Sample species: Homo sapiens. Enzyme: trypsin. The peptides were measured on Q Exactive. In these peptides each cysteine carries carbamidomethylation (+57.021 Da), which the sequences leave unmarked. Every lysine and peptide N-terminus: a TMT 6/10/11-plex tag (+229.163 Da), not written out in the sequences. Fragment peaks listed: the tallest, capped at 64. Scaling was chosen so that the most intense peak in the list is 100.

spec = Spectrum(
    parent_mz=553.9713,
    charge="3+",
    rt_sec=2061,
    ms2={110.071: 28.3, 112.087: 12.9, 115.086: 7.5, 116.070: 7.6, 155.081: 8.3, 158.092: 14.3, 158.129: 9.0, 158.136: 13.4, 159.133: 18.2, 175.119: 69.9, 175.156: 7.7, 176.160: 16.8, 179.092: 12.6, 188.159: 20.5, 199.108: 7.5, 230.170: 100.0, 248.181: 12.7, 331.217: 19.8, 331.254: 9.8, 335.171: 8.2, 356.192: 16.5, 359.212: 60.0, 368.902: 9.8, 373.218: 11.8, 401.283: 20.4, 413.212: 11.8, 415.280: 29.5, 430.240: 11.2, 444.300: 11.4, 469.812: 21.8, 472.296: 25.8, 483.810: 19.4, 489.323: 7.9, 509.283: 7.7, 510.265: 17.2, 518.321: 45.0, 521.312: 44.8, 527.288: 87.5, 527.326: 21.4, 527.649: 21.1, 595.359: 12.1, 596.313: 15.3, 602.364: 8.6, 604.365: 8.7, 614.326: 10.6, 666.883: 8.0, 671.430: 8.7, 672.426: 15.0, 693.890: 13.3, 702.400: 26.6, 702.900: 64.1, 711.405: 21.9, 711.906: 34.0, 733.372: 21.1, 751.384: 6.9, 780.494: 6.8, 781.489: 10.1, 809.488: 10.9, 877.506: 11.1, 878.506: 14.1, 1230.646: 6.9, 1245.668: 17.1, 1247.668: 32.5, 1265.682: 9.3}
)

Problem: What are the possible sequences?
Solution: EIKHS(+79.97)PGPTR, near certain

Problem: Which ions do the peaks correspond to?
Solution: 110.071: imm. H, 112.087: imm. R-NH3, 155.081: int PG, 158.092: y1-NH3, 175.119: y1, 199.108: int PT, 230.170: cleaved tag, 331.217: a1, 356.192: y3-NH3, 359.212: b1, 373.218: y3, 413.212: y4-NH3, 415.280: b3++, 430.240: y4, 444.300: a2, 472.296: b2, 483.810: b4++, 509.283: y5-H2O, 510.265: y5-NH3, 518.321: b5-H3PO4++, 521.312: precursor-H3PO4+++, 527.288: y5, 595.359: b7-H3PO4++, 596.313: y6-H3PO4, 602.364: y9-H3PO4++, 733.372: y7-H3PO4

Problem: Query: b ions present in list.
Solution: b1, b2, b3 and b4.